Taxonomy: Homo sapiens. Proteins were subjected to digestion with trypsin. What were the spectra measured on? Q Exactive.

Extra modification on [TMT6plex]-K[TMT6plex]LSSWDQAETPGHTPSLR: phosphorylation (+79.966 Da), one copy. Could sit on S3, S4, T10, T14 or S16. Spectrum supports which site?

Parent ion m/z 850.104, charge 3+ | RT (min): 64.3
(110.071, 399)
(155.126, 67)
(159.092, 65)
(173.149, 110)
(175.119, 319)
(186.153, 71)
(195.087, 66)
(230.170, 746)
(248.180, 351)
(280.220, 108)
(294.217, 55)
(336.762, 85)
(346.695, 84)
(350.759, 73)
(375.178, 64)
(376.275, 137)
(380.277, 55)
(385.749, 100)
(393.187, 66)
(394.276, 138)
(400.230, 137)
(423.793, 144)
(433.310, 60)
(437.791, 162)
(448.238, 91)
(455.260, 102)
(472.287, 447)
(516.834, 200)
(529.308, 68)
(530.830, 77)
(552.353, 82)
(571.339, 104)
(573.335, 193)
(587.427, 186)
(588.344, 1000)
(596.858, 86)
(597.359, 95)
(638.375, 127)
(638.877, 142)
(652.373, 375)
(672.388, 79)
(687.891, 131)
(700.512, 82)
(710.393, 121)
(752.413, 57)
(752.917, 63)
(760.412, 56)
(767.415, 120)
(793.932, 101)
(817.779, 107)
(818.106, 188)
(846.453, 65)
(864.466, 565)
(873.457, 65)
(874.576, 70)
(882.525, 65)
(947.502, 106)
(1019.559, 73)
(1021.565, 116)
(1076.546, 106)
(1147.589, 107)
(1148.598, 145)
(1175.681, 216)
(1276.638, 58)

Ion evidence (y5 at 573.335, y6 at 710.393 and y8 at 864.466) fits T10, not T14. Supporting ion data: b6++ at 588.344, b7++ at 652.373 and b6 at 1175.681. Fit: T10, not S4. On the basis of y4 at 472.287, y5 at 573.335 and y8 at 864.466, the site that fits is T10, not S16. [TMT6plex]-K[TMT6plex]LSSWDQAET[Phospho]PGHTPSLR, modified at T10.

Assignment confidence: 99%
Fragment ions:
y1 175.12
y4 472.29
y5 573.34
y6 710.39
y7 767.42
y8 864.47
b1 587.43
b1++ 294.22
b2 700.51
b2++ 350.76
b3++ 394.28
b4 874.58
b4++ 437.79
b5++ 530.83
b6 1175.68
b6++ 588.34
b7++ 652.37
b8++ 687.89
b9++ 752.41
y4-NH3 455.26
y6-H2O++ 346.70
y8-H2O 846.45
y9-H3PO4 947.50
y10-H3PO4 1076.55
y11-H3PO4 1147.59
b10-H3PO4++ 793.93
GH internal 195.09
PGHT internal 393.19
immonium H 110.07
immonium W 159.09
intact tag 230.17
b9++ isotope 752.92
y11-H3PO4 isotope 1148.60